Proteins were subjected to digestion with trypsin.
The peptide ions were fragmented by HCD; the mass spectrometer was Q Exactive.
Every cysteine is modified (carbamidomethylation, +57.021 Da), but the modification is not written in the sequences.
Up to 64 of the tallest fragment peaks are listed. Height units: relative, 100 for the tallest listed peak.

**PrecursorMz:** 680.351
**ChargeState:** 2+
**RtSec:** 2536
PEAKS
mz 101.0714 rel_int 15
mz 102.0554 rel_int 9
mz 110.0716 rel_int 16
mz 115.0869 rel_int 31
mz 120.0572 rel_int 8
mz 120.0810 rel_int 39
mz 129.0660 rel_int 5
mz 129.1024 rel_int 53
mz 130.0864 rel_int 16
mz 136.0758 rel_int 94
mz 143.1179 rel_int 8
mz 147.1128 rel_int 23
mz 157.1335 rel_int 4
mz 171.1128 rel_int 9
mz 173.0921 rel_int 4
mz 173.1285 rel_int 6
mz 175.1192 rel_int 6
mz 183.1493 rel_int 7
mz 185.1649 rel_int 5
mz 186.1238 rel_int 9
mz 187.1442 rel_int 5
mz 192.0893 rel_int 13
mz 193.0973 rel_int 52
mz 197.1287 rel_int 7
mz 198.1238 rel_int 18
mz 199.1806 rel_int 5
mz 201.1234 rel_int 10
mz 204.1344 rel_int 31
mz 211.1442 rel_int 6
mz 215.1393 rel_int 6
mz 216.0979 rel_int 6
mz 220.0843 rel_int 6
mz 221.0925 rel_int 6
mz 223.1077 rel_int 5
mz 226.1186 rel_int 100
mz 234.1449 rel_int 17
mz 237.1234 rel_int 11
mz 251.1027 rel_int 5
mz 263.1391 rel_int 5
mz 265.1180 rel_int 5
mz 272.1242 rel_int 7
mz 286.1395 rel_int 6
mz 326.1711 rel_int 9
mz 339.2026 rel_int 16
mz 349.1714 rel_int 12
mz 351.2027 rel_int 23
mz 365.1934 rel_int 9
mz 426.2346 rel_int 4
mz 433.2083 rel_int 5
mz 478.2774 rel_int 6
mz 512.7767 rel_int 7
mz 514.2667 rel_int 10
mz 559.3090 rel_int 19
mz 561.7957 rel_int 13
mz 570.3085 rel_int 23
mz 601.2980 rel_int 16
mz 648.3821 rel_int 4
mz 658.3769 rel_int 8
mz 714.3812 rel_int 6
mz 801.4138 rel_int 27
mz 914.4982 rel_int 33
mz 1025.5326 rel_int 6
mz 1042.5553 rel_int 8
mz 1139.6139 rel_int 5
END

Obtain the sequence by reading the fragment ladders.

With m/z 680.351 and charge 2+, the precursor has a neutral mass of 1358.687 Da.

y ions, from the C-terminus, starting at water plus a proton (19.018):
y1 147.1128: +128.0950 = K
y2 204.1344: +57.0216 = G
y3 351.2027: +147.0683 = F
y4 514.2667: +163.0640 = Y
y5 601.2980: +87.0313 = S
y6 714.3812: +113.0832 = L/I
y7 801.4138: +87.0326 = S
y8 914.4982: +113.0844 = L/I
y9 1042.5553: +128.0571 = Q
y10 1139.6139: +97.0586 = P
Mass difference, last y ion to MH+: 220.08 = a gap that could be G + Y

Putting the steps together: [gap 220.08]PQLSLSYFGK. This is not a full sequence. Leu and Ile weigh the same, so both are written L.

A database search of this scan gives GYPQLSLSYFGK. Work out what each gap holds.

The gap of 220.08 is GY, calculated 220.085.
The whole peptide comes to 1358.687 Da, against 1358.687 measured.

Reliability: 99%
Assignments: 101.0714 immonium Q; 120.0810 immonium F; 129.1024 y1-H2O; 130.0864 y1-NH3; 136.0758 immonium Y; 147.1128 y1; 173.1285 LS-CO internal; 186.1238 y2-H2O; 193.0973 a2; 198.1238 PQ-CO internal; 201.1234 LS internal; 204.1344 y2; 221.0925 b2; 223.1077 SY-CO internal; 226.1186 PQ internal; 251.1027 SY internal; 339.2026 PQL internal; 351.2027 y3; 426.2346 PQLS internal; 512.7767 y9-H2O(2+); 514.2667 y4; 561.7957 y10-NH3(2+); 570.3085 y10(2+); 601.2980 y5; 714.3812 y6; 801.4138 y7; 914.4982 y8; 1025.5326 y9-NH3; 1042.5553 y9; 1139.6139 y10